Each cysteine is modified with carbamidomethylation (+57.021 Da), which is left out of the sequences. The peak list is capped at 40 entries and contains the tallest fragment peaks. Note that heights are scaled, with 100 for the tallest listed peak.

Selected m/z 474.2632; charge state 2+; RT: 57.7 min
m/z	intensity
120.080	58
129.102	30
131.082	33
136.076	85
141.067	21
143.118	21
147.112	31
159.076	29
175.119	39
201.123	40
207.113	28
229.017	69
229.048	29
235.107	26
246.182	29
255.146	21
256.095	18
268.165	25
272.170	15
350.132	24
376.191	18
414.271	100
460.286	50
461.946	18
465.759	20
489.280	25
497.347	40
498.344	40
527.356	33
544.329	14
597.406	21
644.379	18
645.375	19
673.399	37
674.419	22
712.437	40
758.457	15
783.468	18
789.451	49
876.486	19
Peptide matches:
#1 ASDFLPAVK (confidence 99%)
Elemental formula: C44H70N10O13
Mass error: -0.6 ppm
Species: Homo sapiens
Precursor neutral mass: 946.512 Da
What each peak is: [(120.08, "imm(F)"), (129.10, "y1-H2O"), (131.08, "a2"), (141.07, "b2-H2O"), (147.11, "y1"), (159.08, "b2"), (246.18, "y2"), (256.10, "b3-H2O"), (268.17, "int PAV"), (350.13, "int SDF"), (414.27, "y4"), (465.76, "precursor-NH3²⁺"), (527.36, "y5"), (674.42, "y6"), (789.45, "y7"), (876.49, "y8")]

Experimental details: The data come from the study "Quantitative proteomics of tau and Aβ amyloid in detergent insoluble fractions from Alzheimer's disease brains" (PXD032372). The specimen is from Homo sapiens. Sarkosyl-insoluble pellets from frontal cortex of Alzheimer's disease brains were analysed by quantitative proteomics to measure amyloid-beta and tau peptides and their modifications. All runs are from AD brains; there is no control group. Recorded for this sample: material: frontal cortex; clinical group: Alzheimer's disease. The sample was digested using trypsin. Spectra were recorded on Orbitrap Eclipse using HCD fragmentation.